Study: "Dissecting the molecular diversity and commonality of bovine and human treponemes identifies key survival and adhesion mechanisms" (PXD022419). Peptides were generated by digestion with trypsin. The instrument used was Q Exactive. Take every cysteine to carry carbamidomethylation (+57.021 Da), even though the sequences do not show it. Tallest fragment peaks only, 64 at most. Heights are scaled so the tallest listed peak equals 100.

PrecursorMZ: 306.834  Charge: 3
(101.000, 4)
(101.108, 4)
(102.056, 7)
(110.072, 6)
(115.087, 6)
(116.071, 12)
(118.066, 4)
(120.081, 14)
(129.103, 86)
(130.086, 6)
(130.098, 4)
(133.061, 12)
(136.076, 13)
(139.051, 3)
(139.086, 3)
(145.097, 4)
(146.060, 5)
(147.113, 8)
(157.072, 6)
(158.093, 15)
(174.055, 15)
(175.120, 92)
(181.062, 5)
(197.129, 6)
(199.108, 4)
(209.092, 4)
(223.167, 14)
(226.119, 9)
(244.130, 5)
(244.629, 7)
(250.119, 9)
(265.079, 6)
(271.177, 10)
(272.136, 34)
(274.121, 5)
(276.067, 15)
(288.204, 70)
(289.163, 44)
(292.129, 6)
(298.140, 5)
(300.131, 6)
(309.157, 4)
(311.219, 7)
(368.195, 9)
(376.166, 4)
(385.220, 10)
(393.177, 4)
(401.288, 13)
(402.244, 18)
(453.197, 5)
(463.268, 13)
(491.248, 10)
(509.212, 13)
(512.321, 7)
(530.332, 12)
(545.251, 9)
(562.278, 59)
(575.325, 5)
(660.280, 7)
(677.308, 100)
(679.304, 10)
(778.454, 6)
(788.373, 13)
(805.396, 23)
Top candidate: IKDCLNR 99%
Intensity explained: 49%
Protein match: Lysine--tRNA ligase (lysS, A0AA87TFK7)
Measured neutral mass: 917.480 Da
Order taken from the database: none
Assignments:
(101.000, 4) (?)
(101.108, 4) (K immonium)
(102.056, 7) (?)
(110.072, 6) (?)
(115.087, 6) (?)
(116.071, 12) (?)
(118.066, 4) (?)
(120.081, 14) (?)
(129.103, 86) (?)
(130.086, 6) (?)
(130.098, 4) (?)
(133.061, 12) (?)
(136.076, 13) (?)
(139.051, 3) (?)
(139.086, 3) (?)
(145.097, 4) (?)
(146.060, 5) (?)
(147.113, 8) (?)
(157.072, 6) (?)
(158.093, 15) (y1-17)
(174.055, 15) (?)
(175.120, 92) (y1)
(181.062, 5) (?)
(197.129, 6) (?)
(199.108, 4) (?)
(209.092, 4) (?)
(223.167, 14) (?)
(226.119, 9) (?)
(244.130, 5) (int(KD))
(244.629, 7) (?)
(250.119, 9) (b4-18(2+))
(265.079, 6) (?)
(271.177, 10) (?)
(272.136, 34) (y2-17)
(274.121, 5) (int(CL))
(276.067, 15) (int(DC))
(288.204, 70) (?)
(289.163, 44) (y2)
(292.129, 6) (?)
(298.140, 5) (?)
(300.131, 6) (?)
(309.157, 4) (?)
(311.219, 7) (?)
(368.195, 9) (?)
(376.166, 4) (?)
(385.220, 10) (y3-17)
(393.177, 4) (?)
(401.288, 13) (?)
(402.244, 18) (y3)
(453.197, 5) (?)
(463.268, 13) (?)
(491.248, 10) (?)
(509.212, 13) (?)
(512.321, 7) (?)
(530.332, 12) (?)
(545.251, 9) (y4-17)
(562.278, 59) (y4)
(575.325, 5) (?)
(660.280, 7) (y5-17)
(677.308, 100) (y5)
(679.304, 10) (?)
(778.454, 6) (?)
(788.373, 13) (y6-17)
(805.396, 23) (y6)